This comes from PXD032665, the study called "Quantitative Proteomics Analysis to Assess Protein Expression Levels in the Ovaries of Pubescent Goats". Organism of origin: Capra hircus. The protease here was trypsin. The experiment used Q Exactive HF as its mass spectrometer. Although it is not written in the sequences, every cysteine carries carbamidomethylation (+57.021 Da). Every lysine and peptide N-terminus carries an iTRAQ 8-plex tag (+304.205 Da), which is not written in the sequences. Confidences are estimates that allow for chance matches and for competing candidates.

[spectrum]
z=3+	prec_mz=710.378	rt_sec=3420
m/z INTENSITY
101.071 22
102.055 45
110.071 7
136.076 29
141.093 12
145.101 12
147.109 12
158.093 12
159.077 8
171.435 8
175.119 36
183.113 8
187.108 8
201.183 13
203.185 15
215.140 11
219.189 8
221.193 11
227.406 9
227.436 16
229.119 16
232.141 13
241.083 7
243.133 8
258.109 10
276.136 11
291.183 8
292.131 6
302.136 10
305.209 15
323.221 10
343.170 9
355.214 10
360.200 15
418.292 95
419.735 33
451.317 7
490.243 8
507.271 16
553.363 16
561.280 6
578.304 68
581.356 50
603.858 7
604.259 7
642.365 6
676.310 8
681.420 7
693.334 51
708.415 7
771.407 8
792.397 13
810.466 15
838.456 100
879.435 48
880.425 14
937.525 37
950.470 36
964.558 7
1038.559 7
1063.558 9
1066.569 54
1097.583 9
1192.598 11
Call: LYQEVEIASVDAFQGR (0.99)
Elemental formula: C88[13C]7H149N24[15N]O30; Theoretical neutral mass: 2128.1107 Da; Explained intensity: 76%; Backbone bonds with an ion: 14 of 15; Precursor neutral mass: 2128.112 Da
Matched peaks: 175.119 is y1; 232.141 is y2; 360.200 is y3; 507.271 is y4; 578.304 is y5; 693.334 is y6; 792.397 is y7; 879.435 is y8; 950.470 is y9; 1063.558 is y10; 1192.598 is y11; 418.292 is b1; 581.356 is b2; 838.456 is b4; 937.525 is b5; 1066.569 is b6; 158.093 is y1-NH3; 343.170 is y3-NH3; 490.243 is y4-NH3; 561.280 is y5-NH3; 676.310 is y6-NH3; 553.363 is a2; 681.420 is a3; 810.466 is a4; 159.077 is int(AS); 187.108 is int(SV); 215.140 is int(EI-CO); 229.119 is int(EV); 243.133 is int(EI); 258.109 is int(QE); 276.136 is int(FQ); 292.131 is int(YQ); 302.136 is int(SVD); 101.071 is immonium Q; 102.055 is immonium E; 136.076 is immonium Y